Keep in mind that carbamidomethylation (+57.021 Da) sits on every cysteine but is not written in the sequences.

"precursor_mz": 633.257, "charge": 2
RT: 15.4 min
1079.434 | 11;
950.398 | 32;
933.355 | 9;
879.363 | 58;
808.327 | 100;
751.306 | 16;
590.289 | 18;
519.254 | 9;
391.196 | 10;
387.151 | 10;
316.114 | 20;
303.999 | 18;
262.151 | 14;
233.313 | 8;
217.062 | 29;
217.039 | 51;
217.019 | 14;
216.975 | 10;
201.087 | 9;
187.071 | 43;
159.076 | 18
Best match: GEEAAGCAQ[Deamidated]ESR
P(correct): 60%
Close rivals: none found
Neutral mass: 1264.499 Da
Labelled peaks:
  159.076 a2
  187.071 b2
  201.087 int EA
  262.151 y2
  316.114 b3
  387.151 b4
  391.196 y3
  751.306 y6
  808.327 y7
  879.363 y8
  950.398 y9
  1079.434 y10

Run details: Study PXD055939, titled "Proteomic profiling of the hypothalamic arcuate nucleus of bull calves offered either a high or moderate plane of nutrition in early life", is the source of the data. Organism(s): Bos taurus. Sample conditions: material: hypothalamic arcuate nucleus. Enzyme used for proteolysis: trypsin. Recorded with HCD fragmentation (instrument: Q Exactive HF).